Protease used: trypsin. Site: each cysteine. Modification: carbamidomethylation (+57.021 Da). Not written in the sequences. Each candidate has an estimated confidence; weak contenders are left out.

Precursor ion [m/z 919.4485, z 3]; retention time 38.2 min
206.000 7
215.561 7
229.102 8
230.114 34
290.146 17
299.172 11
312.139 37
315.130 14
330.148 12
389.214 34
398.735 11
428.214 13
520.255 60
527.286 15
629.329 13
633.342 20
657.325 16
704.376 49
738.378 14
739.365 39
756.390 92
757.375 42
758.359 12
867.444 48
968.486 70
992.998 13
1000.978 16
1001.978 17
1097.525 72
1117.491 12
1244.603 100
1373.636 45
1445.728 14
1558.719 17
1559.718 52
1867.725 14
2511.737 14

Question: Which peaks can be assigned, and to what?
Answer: y2 +DR at 290.146, y3 +V at 389.214, y4 +M at 520.255, y5 +L at 633.342, y6 +A at 704.376, y7 +Y at 867.444, y8 +T at 968.486, y9 +E at 1097.525, y10 +F at 1244.603, y11 +E at 1373.636, y13 +GQ at 1558.719, y17 2+ at 1000.978, b2 +TQ at 230.114, b6 at 657.325, b7 +V at 756.390, b7-H2O at 738.378, b7-NH3 at 739.365, a6 at 629.329, int(PM) at 229.102, int(LGQ) at 299.172, int(PMT-H2O) at 312.139, int(QDA) at 315.130, int(PMT) at 330.148, int(LQDA) at 428.214

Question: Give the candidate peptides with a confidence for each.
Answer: TQLQDAVPMTLGQEFETYALMVDR
Conf.: 99%
Could also be: none

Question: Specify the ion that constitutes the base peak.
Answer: The annotation at m/z 1244.603 is y10, which stands for the last 10 residues (FETYALMVDR), charge 1+.

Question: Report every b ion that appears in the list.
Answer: b2, b6 and b7.

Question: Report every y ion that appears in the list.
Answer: y2, y3, y4, y5, y6, y7, y8, y9, y10, y11, y13 and y17.